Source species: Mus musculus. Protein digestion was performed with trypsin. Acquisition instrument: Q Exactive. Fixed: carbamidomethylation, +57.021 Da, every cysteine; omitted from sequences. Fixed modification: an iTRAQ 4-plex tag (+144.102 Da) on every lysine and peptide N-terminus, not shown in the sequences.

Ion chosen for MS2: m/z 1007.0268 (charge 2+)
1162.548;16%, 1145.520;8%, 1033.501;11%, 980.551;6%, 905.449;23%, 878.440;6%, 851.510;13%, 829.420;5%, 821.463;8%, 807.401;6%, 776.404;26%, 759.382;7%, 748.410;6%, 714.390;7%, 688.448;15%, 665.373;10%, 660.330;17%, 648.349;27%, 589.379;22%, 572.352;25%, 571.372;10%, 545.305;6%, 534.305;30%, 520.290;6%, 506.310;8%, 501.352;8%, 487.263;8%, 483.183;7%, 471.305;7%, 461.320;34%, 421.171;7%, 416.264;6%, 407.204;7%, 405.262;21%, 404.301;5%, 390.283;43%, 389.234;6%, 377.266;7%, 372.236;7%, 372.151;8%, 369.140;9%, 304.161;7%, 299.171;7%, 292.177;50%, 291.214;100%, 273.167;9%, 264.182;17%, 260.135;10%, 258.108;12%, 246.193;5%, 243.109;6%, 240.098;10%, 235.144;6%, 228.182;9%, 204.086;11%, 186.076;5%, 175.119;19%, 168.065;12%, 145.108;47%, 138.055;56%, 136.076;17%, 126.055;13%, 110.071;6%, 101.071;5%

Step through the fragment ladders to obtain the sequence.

The 2+ precursor at m/z 1007.0268 corresponds to a neutral mass of 2012.039 Da.

Reading the y ions from the C-terminus, with water plus a proton (19.018) as the start:
y1 291.214: +272.196 = K(+144.10)
y2 390.283: +99.069 = V
y3 461.320: +71.037 = A
y4 589.379: +128.059 = Q
y5 688.448: +99.069 = V
y6 851.510: +163.062 = Y
y7 980.551: +129.041 = E
From the last y ion to the whole peptide (MH+): 1032.50 = residues left unassigned

b series from the N-terminal end, starting value H+ (1.007):
b1 292.177: +291.170 = F with the terminal +144.10
b2 405.262: +113.085 = L/I
b3 534.305: +129.043 = E
b4 648.349: +114.044 = N
b5 776.404: +128.055 = Q
b6 905.449: +129.045 = E
b7 1033.501: +128.052 = Q
b8 1162.548: +129.047 = E

With a calculated mass of 2012.046 Da, FLENQEQEYVQAVK is the matched peptide. The ladders do not distinguish L from I.

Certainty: 99%
Ion assignments:
y1	291.214
y2	390.283
y3	461.320
y4	589.379
y5	688.448
y6	851.510
y7	980.551
b1	292.177
b2	405.262
b3	534.305
b4	648.349
b5	776.404
b6	905.449
b7	1033.501
b8	1162.548
y4-H2O	571.372
y4-NH3	572.352
b5-NH3	759.382
b8-NH3	1145.520
a1	264.182
a2	377.266
a3	506.310
a5	748.410
internal-QE-H2O	240.098
internal-NQ	243.109
internal-QE	258.108
internal-VQA	299.171
internal-ENQ	372.151
internal-QEY	421.171
imm. Q	101.071
imm. Y	136.076
whole tag	145.108